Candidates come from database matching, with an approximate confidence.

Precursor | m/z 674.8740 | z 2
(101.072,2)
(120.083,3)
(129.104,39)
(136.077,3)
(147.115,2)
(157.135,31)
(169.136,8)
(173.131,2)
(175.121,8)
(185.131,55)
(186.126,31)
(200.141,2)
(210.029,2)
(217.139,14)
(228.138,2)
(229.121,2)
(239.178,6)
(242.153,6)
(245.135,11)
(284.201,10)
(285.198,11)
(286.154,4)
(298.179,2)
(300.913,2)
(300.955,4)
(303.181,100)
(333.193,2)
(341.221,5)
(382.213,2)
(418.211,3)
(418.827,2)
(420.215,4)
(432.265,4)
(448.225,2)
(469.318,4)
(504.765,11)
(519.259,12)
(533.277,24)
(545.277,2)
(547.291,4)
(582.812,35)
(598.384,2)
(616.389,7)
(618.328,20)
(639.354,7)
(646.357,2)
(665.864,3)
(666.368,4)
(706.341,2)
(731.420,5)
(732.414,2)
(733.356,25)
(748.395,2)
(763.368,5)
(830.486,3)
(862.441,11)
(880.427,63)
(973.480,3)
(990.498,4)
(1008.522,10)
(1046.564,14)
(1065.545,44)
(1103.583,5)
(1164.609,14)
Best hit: ALVGKFDVTDQR, probability 99%
Chemical formula: C59H97N17O19 | Precursor mass error: +13.9 ppm | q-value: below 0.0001 | Neutral mass: 1347.733 Da | Order not fixed by the main ion series: none
Peaks accounted for:
(101.072,2) (immonium Q)
(120.083,3) (immonium F)
(129.104,39) (?)
(136.077,3) (?)
(147.115,2) (?)
(157.135,31) (a2)
(169.136,8) (?)
(173.131,2) (?)
(175.121,8) (y1)
(185.131,55) (b2)
(186.126,31) (int. GK)
(200.141,2) (?)
(210.029,2) (?)
(217.139,14) (?)
(228.138,2) (?)
(229.121,2) (?)
(239.178,6) (?)
(242.153,6) (?)
(245.135,11) (?)
(284.201,10) (b3)
(285.198,11) (int. VGK)
(286.154,4) (y2-NH3)
(298.179,2) (?)
(300.913,2) (?)
(300.955,4) (?)
(303.181,100) (y2)
(333.193,2) (?)
(341.221,5) (b4)
(382.213,2) (?)
(418.211,3) (y3)
(418.827,2) (?)
(420.215,4) (?)
(432.265,4) (int. VGKF)
(448.225,2) (int. GKFD)
(469.318,4) (b5)
(504.765,11) (y8++)
(519.259,12) (y4)
(533.277,24) (y9++)
(545.277,2) (?)
(547.291,4) (?)
(582.812,35) (y10++)
(598.384,2) (b6-H2O)
(616.389,7) (b6)
(618.328,20) (y5)
(639.354,7) (y11++)
(646.357,2) (?)
(665.864,3) (parent-H2O++)
(666.368,4) (parent-H2O++ iso1)
(706.341,2) (?)
(731.420,5) (b7)
(732.414,2) (?)
(733.356,25) (y6)
(748.395,2) (?)
(763.368,5) (?)
(830.486,3) (b8)
(862.441,11) (?)
(880.427,63) (y7)
(973.480,3) (?)
(990.498,4) (?)
(1008.522,10) (y8)
(1046.564,14) (b10)
(1065.545,44) (y9)
(1103.583,5) (?)
(1164.609,14) (y10)
Apparently also in the isolation window: LMLQNSQLSADK [z=2] - 147.12 = y1; 245.14 = b2; 420.22 = y4; 748.40 = y7; 862.44 = y8; 990.50 = y9; 1103.58 = y10

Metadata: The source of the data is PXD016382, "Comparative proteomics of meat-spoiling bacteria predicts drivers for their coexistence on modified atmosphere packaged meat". Sample conditions: material: bacterial cells; medium: meat simulation medium; time: exponential growth phase. The proteins underwent trypsin digestion. Acquired on Q Exactive HF-X with HCD.